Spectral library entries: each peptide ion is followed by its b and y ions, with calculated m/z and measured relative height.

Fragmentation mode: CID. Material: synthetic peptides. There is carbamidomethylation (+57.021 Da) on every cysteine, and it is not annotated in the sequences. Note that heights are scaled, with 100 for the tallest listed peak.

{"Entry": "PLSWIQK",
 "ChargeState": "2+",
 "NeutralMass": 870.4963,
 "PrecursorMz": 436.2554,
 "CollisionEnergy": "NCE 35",
 "productMz": [147.113,211.144,275.171,298.176,387.729,388.255,484.255,574.335,597.340,661.367,725.398,774.451],
 "rel_int": [5,22,3,4,2,7,4,8,4,100,6,16],
 "annotation": ["y1","b2","y2","b3","y6++","y3","b4","y4","b5","y5","b6","y6"]}

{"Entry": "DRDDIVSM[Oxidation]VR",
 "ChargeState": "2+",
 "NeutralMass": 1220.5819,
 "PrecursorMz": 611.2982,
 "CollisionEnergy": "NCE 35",
 "productMz": [387.162,502.189,553.785,720.407,835.434,950.461],
 "rel_int": [12,38,100,29,8,8],
 "annotation": ["b3","b4","y9++","y6","y7","y8"]}

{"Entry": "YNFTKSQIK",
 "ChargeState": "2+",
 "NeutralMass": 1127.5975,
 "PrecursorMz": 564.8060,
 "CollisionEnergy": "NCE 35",
 "productMz": [260.197,278.114,352.719,371.182,388.255,425.182,426.253,475.287,483.274,491.753,526.230,603.382,654.325,704.430,741.357,851.499,869.415,965.541,982.499],
 "rel_int": [7,54,1,3,3,17,47,63,38,4,10,31,4,78,3,100,13,12,26],
 "annotation": ["y2","b2","y6++","b6++","y3","b3","y7++","y4","y8++","b8++","b4","y5","b5","y6","b6","y7","b7","y8","b8"]}

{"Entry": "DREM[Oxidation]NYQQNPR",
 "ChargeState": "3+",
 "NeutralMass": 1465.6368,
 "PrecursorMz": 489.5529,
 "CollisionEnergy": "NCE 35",
 "productMz": [175.119,257.640,272.135,321.670,331.632,386.215,401.178,403.201,413.163,460.223,477.193,514.273,533.740,541.222,548.213,598.262,642.332,646.770,662.256,805.395,825.320,953.378],
 "rel_int": [2,6,25,12,8,39,2,21,83,14,78,100,3,19,10,23,75,2,23,3,11,4],
 "annotation": ["y1","y4++","b2","y5++","b5++","y3","b3","y6++","b6++","y7++","b7++","y4","y8++","b8++","b4","y9++","y5","b10++","b5","y6","b6","b7"]}

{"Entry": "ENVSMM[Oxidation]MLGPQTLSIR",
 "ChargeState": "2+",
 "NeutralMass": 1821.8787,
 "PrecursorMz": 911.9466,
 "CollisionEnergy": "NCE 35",
 "productMz": [288.203,343.161,375.235,488.319,561.234,589.367,697.354,708.269,740.870,790.404,814.478,839.310,847.425,871.500,952.394,984.584,1009.415,1115.624,1234.526,1262.660,1335.574,1393.700,1448.658,1480.732,1535.690,1648.774],
 "rel_int": [2,2,14,5,1,8,3,3,5,7,37,9,3,100,23,21,12,9,4,19,3,4,8,8,2,3],
 "annotation": ["y2","b3","y3","y4","b5","y5","y12++","b6","y13++","y14++","y7","b7","y15++","y8","b8","y9","b9","y10","b11","y11","b12","y12","b13","y13","b14","b15"]}

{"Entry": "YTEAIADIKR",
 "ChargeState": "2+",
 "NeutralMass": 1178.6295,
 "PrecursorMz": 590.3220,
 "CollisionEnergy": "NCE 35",
 "productMz": [175.119,265.118,301.685,303.214,358.227,394.161,416.298,458.267,465.198,503.266,508.790,531.325,578.282,602.362,649.319,715.446,764.346,786.483,877.430,915.526,1005.525,1016.573],
 "rel_int": [5,18,9,6,3,14,34,39,30,1,36,32,15,100,4,56,8,44,3,43,2,4],
 "annotation": ["y1","b2","y5++","y2","y6++","b3","y3","y8++","b4","b9++","y9++","y4","b5","y5","b6","y6","b7","y7","b8","y8","b9","y9"]}

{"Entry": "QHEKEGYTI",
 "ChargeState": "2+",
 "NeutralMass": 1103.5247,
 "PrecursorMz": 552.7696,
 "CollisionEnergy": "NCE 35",
 "productMz": [233.150,266.125,395.167,396.213,420.211,436.698,453.234,487.222,488.740,523.262,582.277,710.372,839.415,872.390,976.473],
 "rel_int": [42,12,12,12,3,6,6,100,39,27,12,36,73,15,3],
 "annotation": ["y2","b2","b3","y3","y7++","b7++","y4","b8++","y8++","b4","y5","y6","y7","b7","y8"]}

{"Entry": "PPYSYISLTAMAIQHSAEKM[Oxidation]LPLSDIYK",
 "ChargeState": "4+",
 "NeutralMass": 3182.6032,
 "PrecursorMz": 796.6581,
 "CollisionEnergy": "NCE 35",
 "productMz": [269.647,310.176,358.176,369.705,408.562,418.232,423.260,445.208,451.576,474.774,475.255,504.266,538.287,548.291,549.952,592.638,608.271,625.319,630.333,654.012,676.860,697.019,712.379,721.356,738.403,746.031,755.054,755.895,783.725,808.388,816.076,821.759,824.424,835.456,837.421,853.771,859.454,880.937,882.782,888.453,913.808,916.456,921.472,942.819,944.995,948.540,958.819,980.977,997.173,1022.519,1029.524,1045.025,1046.034,1081.553,1093.556,1095.575,1118.542,1132.077,1175.084,1188.619,1223.670,1224.597,1232.135,1295.634,1536.777],
 "rel_int": [1,5,3,1,1,5,6,3,1,2,2,3,28,5,2,4,6,9,5,11,4,6,9,26,11,15,16,18,53,8,2,3,20,100,21,3,9,21,16,25,11,14,44,14,22,26,13,61,14,9,19,45,58,29,17,19,2,16,5,1,3,5,4,5,1],
 "annotation": ["y4++","y2","b3","y6++","y10+++","y7++","y3","b4","y11+++","y8++","y12+++","y13+++","y4","y9++","y14+++","y15+++","b5","y5","y16+++","y17+++","y11++","b19+++","y12++","b6","y6","b20+++","y20+++","y13++","b21+++","b7","b22+++","y22+++","y14++","y7","b15++","b23+++","y23+++","b16++","b24+++","y15++","y24+++","b17++","b8","y25+++","y16++","y8","b26+++","b18++","y26+++","b9","y27+++","b19++","y18++","y19++","b10","y9","b20++","y20++","b21++","y21++","y10","b11","y22++","b12","b14"]}

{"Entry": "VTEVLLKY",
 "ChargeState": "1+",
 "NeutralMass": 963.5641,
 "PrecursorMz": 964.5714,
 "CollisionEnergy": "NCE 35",
 "productMz": [310.176,330.166,423.260,429.234,536.344,542.318,635.413,655.403,764.455,783.497,865.503],
 "rel_int": [12,32,21,24,26,82,21,100,7,29,3],
 "annotation": ["y2","b3","y3","b4","y4","b5","y5","b6","y6","b7","y7"]}

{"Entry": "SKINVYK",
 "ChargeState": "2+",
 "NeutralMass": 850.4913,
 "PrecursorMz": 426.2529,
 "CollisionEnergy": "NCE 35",
 "productMz": [147.113,216.134,310.176,329.218,382.737,409.245,523.287,542.330,636.372,705.393],
 "rel_int": [5,20,8,8,6,5,23,6,100,15],
 "annotation": ["y1","b2","y2","b3","y6++","y3","y4","b5","y5","b6"]}

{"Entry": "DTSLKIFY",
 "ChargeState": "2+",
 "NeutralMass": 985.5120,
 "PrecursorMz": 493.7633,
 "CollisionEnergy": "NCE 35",
 "productMz": [182.081,217.082,285.668,329.150,329.692,385.726,403.226,417.198,436.250,442.234,545.293,570.329,658.377,683.413,770.445,805.445],
 "rel_int": [52,16,7,19,4,7,16,7,7,7,4,13,17,7,48,100],
 "annotation": ["y1","b2","y4++","y2","b6++","y6++","b7++","b4","y7++","y3","b5","y4","b6","y5","y6","b7"]}

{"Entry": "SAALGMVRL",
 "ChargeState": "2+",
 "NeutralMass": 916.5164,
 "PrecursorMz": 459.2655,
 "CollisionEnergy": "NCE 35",
 "productMz": [132.102,159.076,230.114,288.203,343.198,344.712,380.231,387.271,393.718,400.219,415.749,518.312,531.260,575.333,630.328,688.417,759.455,786.429],
 "rel_int": [2,9,29,10,39,8,17,17,62,9,1,16,10,100,6,24,18,16],
 "annotation": ["y1","b2","b3","y2","b4","y6++","y7++","y3","b8++","b5","y8++","y4","b6","y5","b7","y6","y7","b8"]}

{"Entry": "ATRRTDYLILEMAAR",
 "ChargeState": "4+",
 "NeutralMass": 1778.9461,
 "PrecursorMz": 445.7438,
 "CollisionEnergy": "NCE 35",
 "productMz": [175.119,224.620,243.151,246.156,289.142,317.193,345.684,364.205,402.226,489.262,512.273,545.804,577.276,602.346,666.867,690.360,732.387],
 "rel_int": [3,6,3,7,3,18,7,2,8,19,9,100,12,27,56,2,7],
 "annotation": ["y1","y4++","b4++","y2","y5++","y3","y6++","b9+++","y7++","b8++","b13+++","b9++","y5","b10++","b11++","y6","b12++"]}